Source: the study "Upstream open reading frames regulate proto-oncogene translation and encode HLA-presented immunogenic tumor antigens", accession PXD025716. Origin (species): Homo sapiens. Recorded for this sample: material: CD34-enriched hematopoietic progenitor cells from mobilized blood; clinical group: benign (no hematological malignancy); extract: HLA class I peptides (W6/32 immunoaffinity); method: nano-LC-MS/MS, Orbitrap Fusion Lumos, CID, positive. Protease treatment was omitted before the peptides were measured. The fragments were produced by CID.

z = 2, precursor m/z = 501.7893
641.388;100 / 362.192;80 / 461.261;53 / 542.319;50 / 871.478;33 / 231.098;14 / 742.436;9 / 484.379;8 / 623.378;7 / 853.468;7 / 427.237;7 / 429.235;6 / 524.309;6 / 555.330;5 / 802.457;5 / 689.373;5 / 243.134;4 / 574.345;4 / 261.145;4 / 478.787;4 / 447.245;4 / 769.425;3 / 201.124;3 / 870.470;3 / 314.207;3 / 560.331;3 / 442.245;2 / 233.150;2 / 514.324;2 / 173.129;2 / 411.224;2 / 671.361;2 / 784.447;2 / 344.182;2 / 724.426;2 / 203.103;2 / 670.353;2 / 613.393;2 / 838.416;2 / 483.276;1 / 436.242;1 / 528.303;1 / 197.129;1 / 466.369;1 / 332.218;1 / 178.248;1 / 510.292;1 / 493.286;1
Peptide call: SLIDIVTEI [99%]
PTMs: none
Chemical formula: C45H79N9O16
Calculated monoisotopic mass: 1001.5645 Da
Mass error: -0.4 ppm
Matched intensity: 88%
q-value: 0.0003
Protein match: Inositol hexakisphosphate kinase 2 (IP6K2, Q9UHH9)
Residues the ladder does not order: S1-L2
Fragment ions: 173.129 [a2], 201.124 [b2], 203.103 [int(TE-28)], 231.098 [int(TE)], 243.134 [y2-18], 261.145 [y2], 314.207 [b3], 344.182 [y3-18], 362.192 [y3], 411.224 [b4-18], 429.235 [b4], 461.261 [y4], 514.324 [a5], 524.309 [b5-18], 542.319 [b5], 574.345 [y5], 613.393 [a6], 623.378 [b6-18], 641.388 [b6], 671.361 [y6-18], 689.373 [y6], 724.426 [b7-18], 742.436 [b7], 784.447 [y7-18], 802.457 [y7], 853.468 [b8-18], 871.478 [b8]
Likely co-fragmented peptide: ALAWLDVTL (2+), giving 233.150 [y2], 332.218 [y3], 442.245 [b4], 447.245 [y4], 555.330 [b5], 560.331 [y5], 670.353 [b6], 769.425 [b7], 870.470 [b8]